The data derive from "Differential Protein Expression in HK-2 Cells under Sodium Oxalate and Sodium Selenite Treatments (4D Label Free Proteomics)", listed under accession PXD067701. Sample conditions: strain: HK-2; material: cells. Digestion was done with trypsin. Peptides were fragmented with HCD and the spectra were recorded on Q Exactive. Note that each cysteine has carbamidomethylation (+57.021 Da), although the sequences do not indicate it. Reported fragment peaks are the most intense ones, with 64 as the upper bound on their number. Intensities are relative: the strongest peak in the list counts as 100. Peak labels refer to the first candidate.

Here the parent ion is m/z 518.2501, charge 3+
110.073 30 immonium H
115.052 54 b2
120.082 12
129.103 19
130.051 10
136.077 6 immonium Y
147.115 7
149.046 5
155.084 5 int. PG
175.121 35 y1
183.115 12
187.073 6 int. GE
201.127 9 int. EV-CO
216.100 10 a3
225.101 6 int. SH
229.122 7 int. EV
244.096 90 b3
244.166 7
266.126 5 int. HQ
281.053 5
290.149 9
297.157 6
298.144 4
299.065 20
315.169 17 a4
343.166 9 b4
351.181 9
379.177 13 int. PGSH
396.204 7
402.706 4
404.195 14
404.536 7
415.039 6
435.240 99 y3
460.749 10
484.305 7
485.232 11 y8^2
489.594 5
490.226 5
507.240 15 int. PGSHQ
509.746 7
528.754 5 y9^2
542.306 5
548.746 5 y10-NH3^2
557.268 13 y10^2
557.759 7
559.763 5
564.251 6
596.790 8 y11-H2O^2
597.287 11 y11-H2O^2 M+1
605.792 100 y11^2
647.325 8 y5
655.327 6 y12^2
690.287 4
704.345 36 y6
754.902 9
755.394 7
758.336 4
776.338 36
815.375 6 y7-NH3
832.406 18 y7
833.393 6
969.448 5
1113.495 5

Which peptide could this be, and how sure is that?
GGEVPGSHQGPDPYR, probability 0.99